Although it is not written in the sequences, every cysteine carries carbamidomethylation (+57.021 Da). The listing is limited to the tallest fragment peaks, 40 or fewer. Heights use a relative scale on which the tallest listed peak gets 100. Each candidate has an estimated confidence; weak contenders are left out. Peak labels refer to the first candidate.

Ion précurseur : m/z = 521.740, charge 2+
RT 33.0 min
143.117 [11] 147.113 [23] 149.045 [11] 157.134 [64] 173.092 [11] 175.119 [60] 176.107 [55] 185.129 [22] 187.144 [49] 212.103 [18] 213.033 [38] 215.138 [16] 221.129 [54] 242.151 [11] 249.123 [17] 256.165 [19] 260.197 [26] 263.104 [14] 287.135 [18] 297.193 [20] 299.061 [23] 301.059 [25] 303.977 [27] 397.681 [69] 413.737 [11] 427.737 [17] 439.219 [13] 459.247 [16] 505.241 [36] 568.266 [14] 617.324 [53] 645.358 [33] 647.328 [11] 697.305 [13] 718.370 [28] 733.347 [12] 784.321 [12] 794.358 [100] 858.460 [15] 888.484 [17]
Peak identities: 147.113 = y1, 221.129 = a2, 249.123 = b2, 397.681 = y6++, 439.219 = y3, 568.266 = y4, 697.305 = y5, 794.358 = y6
First choice: FTPEEYEK
Match probability: 99%
Mods: none; Formula: C48H67N9O17; Explained intensity: 28%; Cleavages seen: 5 of 7; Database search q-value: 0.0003; Source protein: Transmembrane protein 107 (TMEM107, F6QLU0); Protein positions: 94-101; Stretches of unproven order: F1-T2, Y6-E7

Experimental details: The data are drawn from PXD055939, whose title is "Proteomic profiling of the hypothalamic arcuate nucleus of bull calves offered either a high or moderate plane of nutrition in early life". The sample material stems from Bos taurus. Recorded for this sample: material: hypothalamic arcuate nucleus. Digestion was done with trypsin. Spectra from Q Exactive HF, fragmentation method HCD.